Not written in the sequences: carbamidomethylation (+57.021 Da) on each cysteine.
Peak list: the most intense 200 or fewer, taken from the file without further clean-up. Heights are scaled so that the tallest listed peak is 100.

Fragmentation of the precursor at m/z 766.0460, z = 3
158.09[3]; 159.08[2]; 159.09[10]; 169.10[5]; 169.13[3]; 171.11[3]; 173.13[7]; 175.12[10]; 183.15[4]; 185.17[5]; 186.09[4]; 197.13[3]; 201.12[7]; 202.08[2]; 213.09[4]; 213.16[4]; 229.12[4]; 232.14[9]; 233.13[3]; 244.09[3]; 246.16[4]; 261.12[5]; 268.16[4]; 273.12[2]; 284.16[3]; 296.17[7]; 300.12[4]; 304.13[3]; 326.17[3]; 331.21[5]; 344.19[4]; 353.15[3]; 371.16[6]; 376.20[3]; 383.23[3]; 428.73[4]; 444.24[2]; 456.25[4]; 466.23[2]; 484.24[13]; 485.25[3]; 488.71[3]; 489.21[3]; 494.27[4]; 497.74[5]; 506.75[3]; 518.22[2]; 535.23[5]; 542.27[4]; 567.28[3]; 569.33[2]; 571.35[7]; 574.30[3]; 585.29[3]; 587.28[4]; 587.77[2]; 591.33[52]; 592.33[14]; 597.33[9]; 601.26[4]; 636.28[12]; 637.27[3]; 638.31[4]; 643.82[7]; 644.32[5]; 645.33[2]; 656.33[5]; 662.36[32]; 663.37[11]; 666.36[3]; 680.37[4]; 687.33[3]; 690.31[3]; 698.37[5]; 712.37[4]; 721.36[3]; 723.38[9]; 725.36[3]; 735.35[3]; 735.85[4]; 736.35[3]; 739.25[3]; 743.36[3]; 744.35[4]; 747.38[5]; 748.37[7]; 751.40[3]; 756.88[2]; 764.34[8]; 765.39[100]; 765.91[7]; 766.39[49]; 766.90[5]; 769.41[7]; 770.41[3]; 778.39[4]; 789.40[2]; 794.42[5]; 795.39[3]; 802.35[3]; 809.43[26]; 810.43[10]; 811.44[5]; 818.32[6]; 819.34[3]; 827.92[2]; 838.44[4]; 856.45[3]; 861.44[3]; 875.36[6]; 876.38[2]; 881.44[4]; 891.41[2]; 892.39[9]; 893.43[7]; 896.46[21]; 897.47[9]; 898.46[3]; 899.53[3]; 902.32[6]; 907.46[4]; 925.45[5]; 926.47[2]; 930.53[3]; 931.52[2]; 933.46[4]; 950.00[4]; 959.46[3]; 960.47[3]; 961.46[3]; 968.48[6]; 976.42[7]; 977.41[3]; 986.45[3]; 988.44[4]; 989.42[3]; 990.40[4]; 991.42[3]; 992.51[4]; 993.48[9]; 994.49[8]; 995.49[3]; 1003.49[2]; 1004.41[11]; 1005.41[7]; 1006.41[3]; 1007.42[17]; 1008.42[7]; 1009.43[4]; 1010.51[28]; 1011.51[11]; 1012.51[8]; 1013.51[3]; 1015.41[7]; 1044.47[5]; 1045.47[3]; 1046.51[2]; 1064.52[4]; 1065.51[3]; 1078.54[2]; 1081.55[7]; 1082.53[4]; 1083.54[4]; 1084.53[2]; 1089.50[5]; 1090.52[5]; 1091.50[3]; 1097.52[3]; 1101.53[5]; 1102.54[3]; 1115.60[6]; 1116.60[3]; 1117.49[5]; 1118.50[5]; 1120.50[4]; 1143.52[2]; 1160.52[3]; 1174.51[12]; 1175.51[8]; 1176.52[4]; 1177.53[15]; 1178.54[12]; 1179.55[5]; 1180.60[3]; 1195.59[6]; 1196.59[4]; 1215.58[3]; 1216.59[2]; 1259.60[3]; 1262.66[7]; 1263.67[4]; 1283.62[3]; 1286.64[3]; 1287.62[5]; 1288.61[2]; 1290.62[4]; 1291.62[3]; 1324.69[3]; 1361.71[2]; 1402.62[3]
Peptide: IPDSAITASSSANANSFAPYVGR
Confidence: 99%
Competing matches: none
Intensity explained: 35% | Cleavages seen: 17 of 22 | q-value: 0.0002
Fragment annotation: 175.12 [y1 +R] | 232.14 [y2 +G] | 331.21 [y3 +V] | 494.27 [y4 +Y] | 591.33 [y5 +P] | 296.17 [y5 2+] | 662.36 [y6 +A] | 809.43 [y7 +F] | 896.46 [y8 +S] | 1010.51 [y9 +N] | 1081.55 [y10 +A] | 1195.59 [y11 +N] | 326.17 [b3 +IPD] | 484.24 [b5 +SA] | 597.33 [b6 +I] | 698.37 [b7 +T] | 769.41 [b8 +A] | 856.45 [b9 +S] | 1215.58 [b13] | 158.09 [y1-NH3] | 574.30 [y5-NH3] | 993.48 [y9-NH3] | 1064.52 [y10-NH3] | 933.46 [y19-H2O 2+] | 466.23 [b5-H2O] | 680.37 [b7-H2O] | 751.40 [b8-H2O] | 838.44 [b9-H2O] | 1083.54 [b12-H2O] | 183.15 [a2] | 456.25 [a5] | 569.33 [a6] | 159.08 [int. SA] | 169.10 [int. AP] | 186.09 [int. AN] | 202.08 [int. NS] | 213.09 [int. PD] | 233.13 [int. PY-CO] | 261.12 [int. PY] | 273.12 [int. SAN] | 300.12 [int. PDS] | 371.16 [int. PDSA] | 585.29 [int. PDSAIT] | 485.25 [b5 isotope] | 592.33 [y5 isotope] | 663.37 [y6 isotope] | 770.41 [b8 isotope] | 810.43 [y7 isotope] | 811.44 [y7 2nd isotope] | 897.47 [y8 isotope] | 994.49 [y9-NH3 isotope] | 995.49 [y9-NH3 2nd isotope] | 1011.51 [y9 isotope] | 1065.51 [y10-NH3 isotope] | 1196.59 [y11 isotope] | 1216.59 [b13 isotope]

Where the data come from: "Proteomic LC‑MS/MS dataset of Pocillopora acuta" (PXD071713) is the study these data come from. The biological source of the sample is Pocillopora acuta. Recorded for this sample: material: whole larvae (pool of 10); time: stage 4 settler. Peptides were generated by digestion with trypsin. How were the spectra acquired? On Q Exactive HF, using HCD.